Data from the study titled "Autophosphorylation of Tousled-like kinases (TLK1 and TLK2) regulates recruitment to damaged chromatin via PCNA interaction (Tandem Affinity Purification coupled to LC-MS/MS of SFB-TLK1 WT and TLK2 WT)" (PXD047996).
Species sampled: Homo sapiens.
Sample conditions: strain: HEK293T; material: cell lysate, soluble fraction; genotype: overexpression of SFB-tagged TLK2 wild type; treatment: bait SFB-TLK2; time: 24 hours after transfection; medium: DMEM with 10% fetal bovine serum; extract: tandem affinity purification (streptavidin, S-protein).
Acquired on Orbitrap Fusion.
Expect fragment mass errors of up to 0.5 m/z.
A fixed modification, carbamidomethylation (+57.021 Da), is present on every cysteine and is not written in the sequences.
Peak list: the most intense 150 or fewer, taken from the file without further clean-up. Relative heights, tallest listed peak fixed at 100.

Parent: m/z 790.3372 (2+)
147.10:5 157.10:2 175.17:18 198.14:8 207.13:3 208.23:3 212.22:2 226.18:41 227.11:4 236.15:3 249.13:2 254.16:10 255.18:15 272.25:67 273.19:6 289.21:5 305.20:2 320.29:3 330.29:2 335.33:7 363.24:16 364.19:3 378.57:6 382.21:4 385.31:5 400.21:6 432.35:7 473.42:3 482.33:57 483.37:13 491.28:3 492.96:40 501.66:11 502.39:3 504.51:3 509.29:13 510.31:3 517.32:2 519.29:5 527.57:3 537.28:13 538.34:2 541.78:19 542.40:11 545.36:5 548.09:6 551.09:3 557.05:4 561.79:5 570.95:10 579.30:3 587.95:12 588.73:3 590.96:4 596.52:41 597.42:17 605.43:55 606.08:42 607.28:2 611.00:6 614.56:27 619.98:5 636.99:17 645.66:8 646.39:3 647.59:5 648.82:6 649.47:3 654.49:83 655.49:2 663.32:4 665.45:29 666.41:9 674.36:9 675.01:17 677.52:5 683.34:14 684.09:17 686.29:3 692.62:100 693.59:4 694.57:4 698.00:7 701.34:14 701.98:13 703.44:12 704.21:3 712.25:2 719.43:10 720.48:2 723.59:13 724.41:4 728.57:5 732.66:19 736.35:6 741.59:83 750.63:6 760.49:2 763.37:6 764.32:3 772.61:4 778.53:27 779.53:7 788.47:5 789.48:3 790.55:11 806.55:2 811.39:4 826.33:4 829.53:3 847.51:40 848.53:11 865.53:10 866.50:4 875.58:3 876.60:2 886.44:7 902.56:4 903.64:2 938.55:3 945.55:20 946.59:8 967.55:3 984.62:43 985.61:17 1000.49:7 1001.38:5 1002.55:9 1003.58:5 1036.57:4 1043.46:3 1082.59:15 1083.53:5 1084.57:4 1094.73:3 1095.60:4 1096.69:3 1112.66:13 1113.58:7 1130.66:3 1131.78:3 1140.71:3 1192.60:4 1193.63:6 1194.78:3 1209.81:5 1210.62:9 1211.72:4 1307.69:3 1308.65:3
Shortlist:
* SSPQHS(+79.97)LS(+79.97)NPLPR, 95%
Calculated monoisotopic mass: 1578.6593 Da
Matched intensity: 44%
Bonds covered: 6 of 12
Source protein: Serine/threonine-protein kinase tousled-like 2 (TLK2, Q86UE8)
Location: 110-122
Organism: Homo sapiens
Order not shown by the fragments: S1-Q4, S6-L7, L11-R13
Marked peaks: 654.49 [b12-98(2+) or y11-98(2+)], 741.59 [precursor-98(2+)], 272.25 [y2 or b3], 482.33 [y4], 606.08 [b11-98(2+) or y10-98(2+)], 596.52 [y5], 492.96 [b8(2+)], 665.45 [y6-98], 778.53 [y7-98], 945.55 [y8-98], 175.17 [b2 or y1], 597.42 [y5 iso1], 255.18 [y2-17 or b3-17], 1082.59 [y9-98], 483.37 [y4 iso1], 509.29 [a5], 537.28 [b5], 703.44 [y11(2+) or b12(2+)], 254.16 [b3-18], 719.43 [b7-98], 666.41 [y6-98 iso1], 1210.62 [b11-98 or y10-98], 946.59 [y8-98 iso1], 1000.49 [b9-98], 886.44 [b8-98], 779.53 [y7-98 iso1], 763.37 [y6], 400.21 [b4], 147.10 [a2], 519.29 [b5-18], 1083.53 [y9-98 iso1], 385.31 [y3], 1001.38 [b9-98 iso1], 382.21 [b4-18], 1043.46 [y8], 686.29 [b6-18], 764.32 [y6 iso1], 538.34 [b5 iso1], 720.48 [b7-98 iso1]